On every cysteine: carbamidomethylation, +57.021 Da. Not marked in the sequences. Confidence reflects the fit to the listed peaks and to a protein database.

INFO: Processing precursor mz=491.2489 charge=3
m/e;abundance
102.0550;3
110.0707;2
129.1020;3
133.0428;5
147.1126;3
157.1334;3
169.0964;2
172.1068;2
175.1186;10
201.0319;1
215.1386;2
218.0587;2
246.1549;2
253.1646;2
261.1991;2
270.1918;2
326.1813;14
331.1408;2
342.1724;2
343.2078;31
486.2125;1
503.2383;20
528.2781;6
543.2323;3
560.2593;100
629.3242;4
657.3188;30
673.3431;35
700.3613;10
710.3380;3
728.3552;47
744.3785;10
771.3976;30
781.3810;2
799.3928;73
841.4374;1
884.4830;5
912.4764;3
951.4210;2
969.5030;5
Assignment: LREEEAALGCPAR
Certainty: 99%
Theoretical neutral mass: 1470.7249 Da
Mass error: -0.0 ppm
Cleavages seen: 10 of 12
Precursor neutral mass: 1470.725 Da
Residues whose order the peaks leave open: L1-R2
Annotated peaks: 102.06 is immonium E | 133.04 is immonium C(cam) | 169.10 is int(PA) | 172.11 is y(3) 2+ | 175.12 is y(1) | 218.06 is int(GC) | 246.15 is y(2) | 253.16 is b(2)-NH3 | 270.19 is b(2) | 326.18 is y(3)-NH3 | 331.14 is int(LGC) | 343.21 is y(3) | 486.21 is y(4)-NH3 | 503.24 is y(4) | 528.28 is b(4) | 543.23 is y(5)-NH3 | 560.26 is y(5) | 629.32 is a(5) | 657.32 is b(5) | 673.34 is y(6) | 700.36 is a(6) | 710.34 is b(6)-H2O | 728.36 is b(6) | 744.38 is y(7) | 771.40 is a(7) | 781.38 is b(7)-H2O | 799.39 is b(7) | 884.48 is a(8) | 912.48 is b(8) | 969.50 is b(9)

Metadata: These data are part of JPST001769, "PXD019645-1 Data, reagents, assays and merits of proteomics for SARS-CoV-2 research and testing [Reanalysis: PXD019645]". Proteins were digested with trypsin. Note that the instrument was Orbitrap Fusion Lumos.